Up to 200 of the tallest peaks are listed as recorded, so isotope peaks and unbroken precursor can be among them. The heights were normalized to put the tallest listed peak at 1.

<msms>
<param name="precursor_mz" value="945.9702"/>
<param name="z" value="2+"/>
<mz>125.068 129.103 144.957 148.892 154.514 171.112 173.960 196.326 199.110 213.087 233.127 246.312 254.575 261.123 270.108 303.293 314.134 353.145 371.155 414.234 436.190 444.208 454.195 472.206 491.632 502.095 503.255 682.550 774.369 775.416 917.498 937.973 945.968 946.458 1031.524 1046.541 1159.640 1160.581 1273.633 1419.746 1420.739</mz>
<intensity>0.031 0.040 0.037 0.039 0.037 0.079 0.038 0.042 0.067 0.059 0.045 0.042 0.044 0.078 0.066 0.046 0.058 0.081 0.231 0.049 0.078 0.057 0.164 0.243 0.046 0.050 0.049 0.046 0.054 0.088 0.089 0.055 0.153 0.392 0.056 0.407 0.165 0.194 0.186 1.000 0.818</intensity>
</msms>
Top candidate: TPDGTPYLEAAEKEEIK
Chance of being right: 0.99
PTMs: none | Elemental formula: C83H131N19O31 | Intensity explained: 69% | Bonds covered: 8 of 16 | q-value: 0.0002 | Organism: Trichoplusia ni
Peak identities: 775.416: y6 | 917.498: y8 | 1046.541: y9 | 1159.640: y10 | 1419.746: y12 | 199.110: b2 | 314.134: b3 | 371.155: b4 | 472.206: b5 | 129.103: y1-H2O | 353.145: b4-H2O | 454.195: b5-H2O | 171.112: a2 | 444.208: a5 | 213.087: internal-PD | 261.123: internal-PY | 270.108: internal-PDG | 503.255: internal-PYLE | 1420.739: y12 isotope

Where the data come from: Organisms in this study: Spodoptera frugiperda and Trichoplusia ni. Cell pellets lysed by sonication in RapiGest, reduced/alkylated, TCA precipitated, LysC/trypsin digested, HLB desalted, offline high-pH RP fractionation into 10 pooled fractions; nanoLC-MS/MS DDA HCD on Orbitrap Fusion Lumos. The sample: strain: High Five; material: cells; extract: tryptic peptides, high pH reversed-phase prefractionated; method: MaxQuant Andromeda peak list, HCD FTMS. The peptides come from proteins digested with trypsin. Peaks come from MaxQuant's processed lists, in which most multiply charged fragments are given as 1+.